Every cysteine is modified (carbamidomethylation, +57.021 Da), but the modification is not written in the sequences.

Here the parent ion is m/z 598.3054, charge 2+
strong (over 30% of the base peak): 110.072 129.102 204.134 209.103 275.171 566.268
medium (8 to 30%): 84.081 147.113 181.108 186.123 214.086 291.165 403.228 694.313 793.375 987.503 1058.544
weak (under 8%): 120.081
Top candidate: HAQDELVQAGK (high, 99%)
Formula: C50H82N16O18 | Matched intensity: 86% | Backbone bonds with an ion: 7 of 10 | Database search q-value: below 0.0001 | Source protein: C4-dicarboxylate transport sensor protein DctB (PP_1067, Q88NY6) | Observed mass: 1194.596 Da
Explained peaks: y1 +K = 147.113 | y2 +G = 204.134 | y3 +A = 275.171 | y4 +Q = 403.228 | y9 = 987.503 | y10 +A = 1058.544 | b2 +HA = 209.103 | b6 = 694.313 | b7 +V = 793.375 | y1-H2O = 129.102 | y2-H2O = 186.123 | a2 = 181.108 | immonium K-NH3 = 84.081 | immonium H = 110.072

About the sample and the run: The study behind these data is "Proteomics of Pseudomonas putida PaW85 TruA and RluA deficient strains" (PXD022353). The sample derives from Pseudomonas putida KT2440. The sample: strain: PaW85 (KT2440 isogenic); material: whole cells; genotype: rluA deletion; medium: M9 glucose + casamino acids; time: mid-log phase. Protein cleavage by trypsin. The measurements were made on LTQ Orbitrap XL.